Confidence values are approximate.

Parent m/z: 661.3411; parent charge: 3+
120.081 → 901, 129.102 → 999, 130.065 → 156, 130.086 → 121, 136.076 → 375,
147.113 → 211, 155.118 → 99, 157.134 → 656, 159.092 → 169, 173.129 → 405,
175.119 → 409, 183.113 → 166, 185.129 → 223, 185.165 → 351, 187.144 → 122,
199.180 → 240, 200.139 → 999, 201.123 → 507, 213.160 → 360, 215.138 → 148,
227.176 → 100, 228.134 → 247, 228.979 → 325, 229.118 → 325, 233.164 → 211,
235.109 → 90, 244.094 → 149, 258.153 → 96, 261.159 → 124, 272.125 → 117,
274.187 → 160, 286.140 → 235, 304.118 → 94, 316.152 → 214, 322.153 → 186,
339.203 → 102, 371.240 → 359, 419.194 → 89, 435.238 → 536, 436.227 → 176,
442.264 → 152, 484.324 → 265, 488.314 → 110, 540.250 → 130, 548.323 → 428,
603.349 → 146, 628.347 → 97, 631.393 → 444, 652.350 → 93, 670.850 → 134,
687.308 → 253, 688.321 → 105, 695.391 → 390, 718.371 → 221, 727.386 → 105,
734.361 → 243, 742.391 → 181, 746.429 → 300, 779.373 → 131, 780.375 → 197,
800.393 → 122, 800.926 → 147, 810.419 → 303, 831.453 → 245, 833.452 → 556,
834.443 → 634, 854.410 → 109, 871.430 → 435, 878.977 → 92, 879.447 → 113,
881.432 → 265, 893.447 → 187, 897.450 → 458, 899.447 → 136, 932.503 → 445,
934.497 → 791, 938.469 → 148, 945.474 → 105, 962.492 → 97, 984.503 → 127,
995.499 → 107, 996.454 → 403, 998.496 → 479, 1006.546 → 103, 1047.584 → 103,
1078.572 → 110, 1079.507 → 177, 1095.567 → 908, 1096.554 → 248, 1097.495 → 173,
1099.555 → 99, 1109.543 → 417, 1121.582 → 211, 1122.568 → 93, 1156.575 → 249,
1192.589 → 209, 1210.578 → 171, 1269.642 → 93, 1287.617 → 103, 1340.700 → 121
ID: ALKEWNELTSDFIIM[+15.9949]R [99%]
PTMs: oxidation on M15
Monoisotopic mass: 1980.9979 Da
Precursor error: +1.8 ppm
Bond coverage: 13 of 15
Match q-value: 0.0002
Stretches of unproven order: A1-L2, K3-E4
Ion assignments:
- imm F, 120.081
- y8-CH4SO, 934.497
- a2, 157.134
- y7-CH4SO, 833.452
- y3, 435.238
- y8, 998.496
- y7, 897.450
- y5-CH4SO, 631.393
- b7, 871.430
- y4, 548.323
- y1, 175.119
- y5, 695.391
- y3-CH4SO, 371.240
- y6, 810.419
- y4-CH4SO, 484.324
- b2, 185.129
- y2, 322.153
- b6, 742.391
- imm W, 159.092
- b4, 442.264
- y14(2+), 899.447
- b8, 984.503
- y7-H2O, 879.447
- b7-NH3, 854.410
- b11, 1287.617
- y9-CH4SO, 1047.584
- b5, 628.347

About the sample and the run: The sample: organism: Metallosphaera javensis and Candidatus Micrarchaeota ARM-1; material: whole cells; treatment: co-culture with symbiont ARM-1. Digest: trypsin. Acquisition: HCD on Orbitrap Exploris 480.